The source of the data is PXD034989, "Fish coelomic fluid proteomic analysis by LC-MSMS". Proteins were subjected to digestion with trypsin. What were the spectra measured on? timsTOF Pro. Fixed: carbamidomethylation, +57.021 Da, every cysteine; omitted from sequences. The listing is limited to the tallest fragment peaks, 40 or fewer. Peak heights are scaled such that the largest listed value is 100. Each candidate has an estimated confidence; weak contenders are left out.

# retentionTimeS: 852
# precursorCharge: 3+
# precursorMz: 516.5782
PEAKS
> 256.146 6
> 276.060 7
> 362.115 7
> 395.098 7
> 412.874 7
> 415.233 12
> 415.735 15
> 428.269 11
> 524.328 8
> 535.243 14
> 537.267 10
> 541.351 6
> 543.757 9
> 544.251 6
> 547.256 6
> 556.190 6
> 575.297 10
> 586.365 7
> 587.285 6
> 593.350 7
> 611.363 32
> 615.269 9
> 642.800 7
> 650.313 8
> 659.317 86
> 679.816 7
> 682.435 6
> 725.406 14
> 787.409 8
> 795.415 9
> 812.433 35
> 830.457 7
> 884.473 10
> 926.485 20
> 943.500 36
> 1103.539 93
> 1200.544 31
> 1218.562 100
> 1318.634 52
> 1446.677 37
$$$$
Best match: TEVDCNSNSLRPR (confidence 99%)
Monoisotopic mass: 1546.7158 Da
Precursor mass error: -2.0 ppm
Share of listed intensity explained: 70%
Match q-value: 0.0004
Ion assignments:
- 415.233: y7^2
- 428.269: y3
- 524.328: y4-NH3
- 541.351: y4
- 543.757: y9-NH3^2
- 611.363: y5-NH3
- 650.313: y11-H2O^2
- 659.317: y11^2
- 725.406: y6-NH3
- 812.433: y7-NH3
- 926.485: y8-NH3
- 943.500: y8
- 1103.539: y9
- 1200.544: y10-H2O
- 1218.562: y10
- 1446.677: y12